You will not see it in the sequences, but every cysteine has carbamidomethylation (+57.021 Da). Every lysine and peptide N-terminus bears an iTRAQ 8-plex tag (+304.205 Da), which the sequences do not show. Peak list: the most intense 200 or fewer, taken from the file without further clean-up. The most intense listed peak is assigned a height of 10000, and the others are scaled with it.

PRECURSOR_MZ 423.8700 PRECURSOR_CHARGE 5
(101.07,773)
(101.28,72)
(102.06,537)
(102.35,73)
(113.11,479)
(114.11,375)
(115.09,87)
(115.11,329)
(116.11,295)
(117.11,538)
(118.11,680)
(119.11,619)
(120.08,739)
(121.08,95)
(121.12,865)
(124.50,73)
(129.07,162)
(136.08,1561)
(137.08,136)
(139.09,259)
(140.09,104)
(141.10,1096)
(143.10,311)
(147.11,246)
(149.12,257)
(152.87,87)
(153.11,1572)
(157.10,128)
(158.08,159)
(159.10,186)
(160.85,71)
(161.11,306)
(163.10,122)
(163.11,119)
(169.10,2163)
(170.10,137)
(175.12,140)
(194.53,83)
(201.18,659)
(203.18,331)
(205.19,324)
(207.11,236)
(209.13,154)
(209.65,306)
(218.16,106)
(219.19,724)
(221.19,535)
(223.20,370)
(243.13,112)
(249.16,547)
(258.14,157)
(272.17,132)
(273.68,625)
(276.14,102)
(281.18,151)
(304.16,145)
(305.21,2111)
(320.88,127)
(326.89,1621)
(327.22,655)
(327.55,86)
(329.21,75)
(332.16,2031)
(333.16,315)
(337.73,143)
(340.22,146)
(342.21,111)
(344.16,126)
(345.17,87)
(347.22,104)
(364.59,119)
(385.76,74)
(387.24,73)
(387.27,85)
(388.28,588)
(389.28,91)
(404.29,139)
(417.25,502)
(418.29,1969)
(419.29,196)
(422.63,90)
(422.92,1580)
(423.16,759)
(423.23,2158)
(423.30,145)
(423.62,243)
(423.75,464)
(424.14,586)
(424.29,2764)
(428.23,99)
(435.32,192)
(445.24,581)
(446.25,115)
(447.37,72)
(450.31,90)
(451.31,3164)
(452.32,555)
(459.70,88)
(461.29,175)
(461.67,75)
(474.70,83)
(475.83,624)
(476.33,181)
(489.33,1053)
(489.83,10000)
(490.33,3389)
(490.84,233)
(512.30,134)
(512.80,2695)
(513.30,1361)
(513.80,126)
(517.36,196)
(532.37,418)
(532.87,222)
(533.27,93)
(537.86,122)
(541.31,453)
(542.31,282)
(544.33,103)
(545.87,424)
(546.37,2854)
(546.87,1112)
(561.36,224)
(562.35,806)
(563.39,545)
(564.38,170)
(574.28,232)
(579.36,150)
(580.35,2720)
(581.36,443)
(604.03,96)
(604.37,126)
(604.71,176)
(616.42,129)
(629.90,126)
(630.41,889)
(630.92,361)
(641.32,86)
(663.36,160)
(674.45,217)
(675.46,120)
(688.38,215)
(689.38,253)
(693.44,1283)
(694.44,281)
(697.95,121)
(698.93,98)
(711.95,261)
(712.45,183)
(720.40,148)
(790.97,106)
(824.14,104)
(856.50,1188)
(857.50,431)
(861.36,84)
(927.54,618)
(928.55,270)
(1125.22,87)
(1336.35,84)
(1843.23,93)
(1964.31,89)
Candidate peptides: {"LQKLPAYIEK": "high, 99%"}
Mods: only the fixed ones | Molecular formula: C78[13C]21H167N22[15N]3O24 | Precursor error: -4.5 ppm | Bonds covered: 8 of 9 | Precursor neutral mass: 2114.314 Da | Residues the ladder does not order: Q2-K3
Labelled peaks:
Imm-Q: 101.07
Imm-E: 102.06
reporter: 113.11
reporter: 114.11
reporter: 115.11
reporter: 116.11
reporter: 117.11
reporter: 118.11
reporter: 119.11
reporter: 121.12
Imm-Y: 136.08
Imm-Y M+1: 137.08
int(PA-CO): 141.10
int(PA): 169.10
int(PA) M+1: 170.10
int(IE): 243.13
intact tag: 305.21
int(PAY): 332.16
int(PAY) M+1: 333.16
y(3)²⁺: 347.22
b(1): 418.29
b(1) M+1: 419.29
int(LPAY): 445.24
y(1): 451.31
y(1) M+1: 452.32
b(3)²⁺: 489.83
b(3)²⁺ M+1: 490.33
y(6)²⁺: 512.80
y(6)²⁺ M+1: 513.30
y(6)²⁺ M+2: 513.80
b(4)-NH3²⁺: 537.86
b(4)²⁺: 546.37
b(4)²⁺ M+1: 546.87
int(QK): 561.36
y(2)-H2O: 562.35
int(PAYIE): 574.28
y(2): 580.35
y(2) M+1: 581.36
b(6)²⁺: 630.41
b(6)²⁺ M+1: 630.92
int(QKL): 674.45
y(3): 693.44
y(3) M+1: 694.44
b(7)²⁺: 711.95
b(7)²⁺ M+1: 712.45
y(4): 856.50
y(4) M+1: 857.50
y(5): 927.54

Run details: Source organism: Phaeodactylum tricornutum. Experimental condition: material: cells. The protease here was trypsin. Acquired on LTQ Orbitrap Velos.